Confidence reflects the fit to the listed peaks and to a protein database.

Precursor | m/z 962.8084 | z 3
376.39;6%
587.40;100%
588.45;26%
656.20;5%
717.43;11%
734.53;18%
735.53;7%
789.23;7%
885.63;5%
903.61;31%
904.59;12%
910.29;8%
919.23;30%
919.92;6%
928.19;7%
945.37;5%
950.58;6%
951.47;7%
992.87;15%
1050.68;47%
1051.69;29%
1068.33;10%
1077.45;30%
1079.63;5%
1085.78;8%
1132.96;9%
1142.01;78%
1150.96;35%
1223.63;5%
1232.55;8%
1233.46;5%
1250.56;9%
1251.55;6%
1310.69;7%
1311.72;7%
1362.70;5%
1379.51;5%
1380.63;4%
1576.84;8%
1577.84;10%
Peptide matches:
#1 [+229.1629]-VTESASVM[+15.9949]PSQDVSGSEDTFPNK[+229.1629] - 99%
Modifications: a TMT 6/10/11-plex tag on the N-terminus, oxidation on M8 and a TMT 6/10/11-plex tag on K23
Formula: C116[13C]8H198N28[15N]2O46S
Theoretical neutral mass: 2885.4006 Da
Matched intensity: 73%
Taxon: Homo sapiens
Neutral mass: 2885.403 Da
Order taken from the database: V1-A5, S6-V7, P9-Q11, D12-V13, G15-S16, D18-T19, P21-N22
Peak assignments: 376.39 is y1, 587.40 is y3, 588.45 is y3 isotope, 717.43 is b5, 734.53 is y4, 735.53 is y4 isotope, 789.23 is b13 2+, 885.63 is b7-H2O, 903.61 is b7, 919.23 is y15 2+, 950.58 is y6, 992.87 is y16 2+, 1050.68 is b8, 1051.69 is b8 isotope, 1068.33 is b19-H2O 2+, 1077.45 is b19 2+, 1079.63 is y7, 1085.78 is y18 2+, 1150.96 is b20 2+, 1223.63 is y9, 1310.69 is y10, 1311.72 is y10 isotope, 1362.70 is b11, 1576.84 is b13, 1577.84 is b13 isotope

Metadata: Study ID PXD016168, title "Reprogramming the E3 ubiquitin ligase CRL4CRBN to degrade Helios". This one is from Homo sapiens. Sample conditions: run type: fraction series; strain: Jurkat; material: cells; health: T-cell acute lymphoblastic leukemia cell line; time: 4 hours; tmt channels: vehicle (DMSO) x3, ALV1 1 µM, ALV2 1 µM; fraction: 15. Proteolysis was carried out with trypsin. Instrument and fragmentation method: Orbitrap Fusion Lumos, CID. Fragments were measured at unit resolution, so match them within 0.5 m/z.